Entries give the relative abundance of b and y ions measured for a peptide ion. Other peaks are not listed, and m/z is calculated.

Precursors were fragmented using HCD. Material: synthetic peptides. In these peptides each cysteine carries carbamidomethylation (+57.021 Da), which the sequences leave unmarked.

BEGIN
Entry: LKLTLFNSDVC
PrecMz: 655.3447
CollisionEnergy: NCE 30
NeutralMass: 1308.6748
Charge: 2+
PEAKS
179.0485 100 <y1+>,
242.1863 7 <b2+>,
278.1169 14 <y2+>,
355.2704 4 <b3+>,
393.1439 1 <y3+>,
415.7604 1 <b7++>,
456.3181 6 <b4+>,
459.2764 1 <b8++>,
480.1759 1 <y4+>,
516.7899 3 <b9++>,
569.4021 8 <b5+>,
594.2188 2 <y5+>,
716.4705 7 <b6+>,
741.2872 2 <y6+>,
830.5134 3 <b7+>,
854.3713 1 <y7+>,
917.5455 2 <b8+>,
1032.5724 25 <b9+>,
1131.6409 9 <b10+>,
1196.5980 1 <y10+>
END

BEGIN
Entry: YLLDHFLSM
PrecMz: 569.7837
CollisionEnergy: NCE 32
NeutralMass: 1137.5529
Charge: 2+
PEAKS
150.0583 100 <y1+>,
237.0903 91 <y2+>,
277.1547 39 <b2+>,
321.6659 3 <b5++>,
505.2657 3 <b4+>,
634.3018 18 <y5+>,
642.3246 30 <b5+>,
749.3287 13 <y6+>,
789.3930 63 <b6+>,
862.4128 50 <y7+>,
902.4771 33 <b7+>,
975.4968 15 <y8+>,
989.5091 12 <b8+>
END

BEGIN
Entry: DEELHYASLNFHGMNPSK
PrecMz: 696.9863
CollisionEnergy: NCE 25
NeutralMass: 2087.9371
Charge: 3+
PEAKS
147.1128 38 <y1+>,
234.1448 7 <y2+>,
245.0768 39 <b2+>,
331.1976 30 <y3+>,
374.1194 59 <b3+>,
385.6843 47 <y7++>,
445.2405 8 <y4+>,
459.2185 26 <y8++>,
473.2010 4 <b8++>,
487.2035 10 <b4+>,
516.2400 19 <y9++>,
572.7820 8 <y10++>,
576.2810 5 <y5+>,
616.2980 31 <y11++>,
624.2624 38 <b5+>,
633.3025 70 <y6+>,
651.8166 44 <y12++>,
728.8282 29 <b12++>,
733.3483 81 <y13++>,
757.3389 11 <b13++>,
770.3614 36 <y7+>,
787.3257 19 <b6+>,
801.8777 100 <y14++>,
858.4197 31 <y15++>,
879.8807 52 <b15++>,
917.4298 9 <y8+>,
922.9410 16 <y16++>,
945.3948 11 <b8+>,
971.9230 14 <b17++>,
1031.4728 6 <y9+>,
1172.5219 17 <b10+>,
1319.5902 12 <b11+>
END

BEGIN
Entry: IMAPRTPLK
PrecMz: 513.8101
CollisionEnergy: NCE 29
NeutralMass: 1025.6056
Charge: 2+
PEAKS
147.1128 23 <y1+>,
245.1318 51 <b2+>,
260.1969 1 <y2+>,
316.1689 10 <b3+>,
335.6889 2 <b6++>,
356.2292 9 <y6++>,
357.2496 5 <y3+>,
391.7478 27 <y7++>,
457.2680 22 <y8++>,
458.2973 1 <y4+>,
569.3228 1 <b5+>,
614.3984 1 <y5+>,
670.3705 6 <b6+>,
711.4512 64 <y6+>,
767.4233 4 <b7+>,
782.4883 100 <y7+>,
880.5073 27 <b8+>,
913.5288 47 <y8+>
END

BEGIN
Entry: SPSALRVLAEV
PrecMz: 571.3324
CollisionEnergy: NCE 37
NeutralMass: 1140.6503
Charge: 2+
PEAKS
118.0863 28 <y1+>,
185.0921 42 <b2+>,
247.1288 3 <y2+>,
272.1241 9 <b3+>,
306.6768 9 <b6++>,
318.1660 3 <y3+>,
343.1612 4 <b4+>,
356.2110 7 <b7++>,
412.7531 2 <b8++>,
448.2716 3 <b9++>,
527.8164 2 <y10++>,
612.3464 20 <b6+>,
686.4196 11 <y6+>,
711.4148 27 <b7+>,
799.5036 26 <y7+>,
824.4988 27 <b8+>,
870.5407 35 <y8+>,
895.5359 34 <b9+>,
957.5728 100 <y9+>,
1024.5786 29 <b10+>,
1054.6255 5 <y10+>
END

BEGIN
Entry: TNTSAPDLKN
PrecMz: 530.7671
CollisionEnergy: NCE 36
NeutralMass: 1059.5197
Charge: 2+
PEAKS
133.0608 7 <y1+>,
216.0979 100 <b2+>,
261.1557 47 <y2+>,
293.6634 14 <y5++>,
317.1456 16 <b3+>,
374.2398 38 <y3+>,
475.2147 2 <b5+>,
489.2667 8 <y4+>,
586.3195 84 <y5+>,
657.3566 27 <y6+>,
744.3887 25 <y7+>,
845.4363 25 <y8+>,
959.4792 2 <y9+>
END

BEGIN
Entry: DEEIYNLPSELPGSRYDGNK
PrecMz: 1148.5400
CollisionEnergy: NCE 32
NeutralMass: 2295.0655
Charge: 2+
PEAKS
147.1128 3 <y1+>,
245.0768 21 <b2+>,
318.1772 14 <y3+>,
374.1194 68 <b3+>,
487.2035 36 <b4+>,
650.2668 14 <b5+>,
710.3468 11 <y13++>,
764.3098 11 <b6+>,
766.8888 6 <y14++>,
823.9103 3 <y15++>,
877.3938 25 <b7+>,
896.4221 4 <y8+>,
905.4420 7 <y16++>,
961.9839 4 <y17++>,
993.4749 44 <y9+>,
1106.5588 12 <y10+>,
1235.6014 3 <y11+>,
1322.6335 6 <y12+>,
1419.6863 100 <y13+>,
1532.7704 9 <y14+>,
1809.8766 6 <y16+>
END

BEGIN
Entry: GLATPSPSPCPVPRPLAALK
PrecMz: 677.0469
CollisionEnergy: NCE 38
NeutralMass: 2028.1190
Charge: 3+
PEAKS
147.1128 43 <y1+>,
171.1128 87 <b2+>,
242.1499 54 <b3+>,
260.1969 14 <y2+>,
331.2340 7 <y3+>,
343.1976 18 <b4+>,
402.2711 3 <y4+>,
531.3452 18 <y10++>,
611.3605 12 <y11++>,
612.4079 7 <y6+>,
659.8868 69 <y12++>,
703.4028 21 <y13++>,
751.9292 27 <y14++>,
795.4453 13 <y15++>,
843.9716 3 <y16++>,
865.5618 42 <y8+>,
964.6302 4 <y9+>,
1061.6830 100 <y10+>,
1221.7136 13 <y11+>,
1318.7664 45 <y12+>,
1405.7985 10 <y13+>,
1502.8512 7 <y14+>
END

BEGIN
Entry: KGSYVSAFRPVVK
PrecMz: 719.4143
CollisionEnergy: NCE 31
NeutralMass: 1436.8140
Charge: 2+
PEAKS
147.1128 10 <y1+>,
186.1237 11 <b2+>,
246.1812 9 <y2+>,
273.1557 9 <b3+>,
436.2191 15 <b4+>,
442.3024 16 <y4+>,
452.2742 2 <y8++>,
498.7667 1 <b9++>,
501.8084 2 <y9++>,
535.2875 20 <b5+>,
583.3400 5 <y10++>,
596.8273 16 <b11++>,
598.4035 8 <y5+>,
622.3195 6 <b6+>,
626.8561 10 <y11++>,
646.3615 33 <b12++>,
655.3668 67 <y12++>,
693.3566 8 <b7+>,
745.4719 17 <y6+>,
816.5090 20 <y7+>,
840.4250 4 <b8+>,
903.5411 100 <y8+>,
996.5261 9 <b9+>,
1002.6095 44 <y9+>,
1165.6729 17 <y10+>,
1192.6473 4 <b11+>,
1252.7048 16 <y11+>,
1291.7157 8 <b12+>,
1309.7263 40 <y12+>
END

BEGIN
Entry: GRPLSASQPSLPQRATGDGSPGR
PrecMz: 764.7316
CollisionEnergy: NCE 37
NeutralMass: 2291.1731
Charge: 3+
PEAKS
175.1190 22 <y1+>,
214.1299 59 <b2+>,
329.1932 16 <y3+>,
473.2467 100 <y5+>,
748.3842 31 <y15++>,
797.4265 21 <b8+>,
817.3799 18 <y9+>,
891.4481 12 <y18++>,
910.4741 86 <b18++>,
934.9641 21 <y19++>,
982.5009 18 <b20++>,
991.5061 21 <y20++>,
1040.0325 65 <y21++>
END

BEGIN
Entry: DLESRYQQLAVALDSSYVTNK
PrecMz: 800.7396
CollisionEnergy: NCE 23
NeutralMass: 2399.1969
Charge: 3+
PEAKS
147.1128 3 <y1+>,
229.1183 3 <b2+>,
261.1557 9 <y2+>,
358.1609 1 <b3+>,
362.2034 26 <y3+>,
446.7116 1 <b7++>,
461.2718 11 <y4+>,
510.7409 18 <b8++>,
513.7587 4 <y9++>,
549.2773 2 <y10++>,
567.2829 41 <b9++>,
598.8115 7 <y11++>,
602.8015 100 <b10++>,
624.3351 14 <y5+>,
652.3357 73 <b11++>,
687.8542 61 <b12++>,
690.8721 1 <y13++>,
711.3672 14 <y6+>,
744.3963 11 <b13++>,
764.3574 1 <b6+>,
798.3992 23 <y7+>,
801.9097 27 <b14++>,
845.4258 8 <b15++>,
892.4159 6 <b7+>,
913.4261 64 <y8+>,
970.4734 2 <b17++>,
1020.0076 5 <b18++>,
1020.4745 14 <b8+>,
1022.0289 1 <y18++>,
1026.5103 47 <y9+>,
1070.5315 1 <b19++>,
1086.5502 1 <y19++>,
1097.5474 39 <y10+>,
1133.5586 9 <b9+>,
1196.6157 19 <y11+>,
1204.5957 24 <b10+>,
1267.6528 7 <y12+>,
1303.6641 11 <b11+>,
1374.7012 4 <b12+>
END

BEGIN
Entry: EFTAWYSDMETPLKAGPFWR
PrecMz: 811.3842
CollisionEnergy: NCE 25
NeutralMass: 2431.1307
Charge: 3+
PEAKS
175.1190 2 <y1+>,
277.1183 9 <b2+>,
378.1660 7 <b3+>,
431.2401 1 <y7++>,
449.2031 5 <b4+>,
536.3085 3 <y9++>,
586.8324 5 <y10++>,
635.2824 4 <b5+>,
651.3537 3 <y11++>,
662.3409 6 <y5+>,
716.8739 7 <y12++>,
733.3780 4 <y6+>,
774.3874 12 <y13++>,
798.3457 2 <b6+>,
817.9034 53 <y14++>,
861.4730 1 <y7+>,
899.4351 100 <y15++>,
992.4747 62 <y16++>,
1027.9933 23 <y17++>,
1071.6099 4 <y9+>,
1078.5171 28 <y18++>,
1172.6575 1 <y10+>,
1301.7001 1 <y11+>
END

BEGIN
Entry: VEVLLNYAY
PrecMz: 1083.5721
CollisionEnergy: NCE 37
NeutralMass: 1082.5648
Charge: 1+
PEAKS
182.0812 2 <y1+>,
229.1183 100 <b2+>,
253.1183 2 <y2+>,
328.1867 50 <b3+>,
416.1816 1 <y3+>,
441.2708 7 <b4+>,
554.3548 1 <b5+>,
668.3978 1 <b6+>,
831.4611 1 <b7+>
END

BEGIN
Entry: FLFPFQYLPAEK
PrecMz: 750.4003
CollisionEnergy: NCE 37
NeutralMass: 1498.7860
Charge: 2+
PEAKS
147.1128 7 <y1+>,
261.1598 49 <b2+>,
276.1554 9 <y2+>,
347.1925 8 <y3+>,
408.2282 1 <b3+>,
424.7292 1 <y7++>,
444.2453 100 <y4+>,
498.2635 1 <y8++>,
505.2809 1 <b4+>,
546.7899 6 <y9++>,
557.3293 14 <y5+>,
620.3240 1 <y10++>,
720.3926 12 <y6+>,
848.4512 7 <y7+>,
995.5197 8 <y8+>,
1092.5724 8 <y9+>,
1239.6409 1 <y10+>
END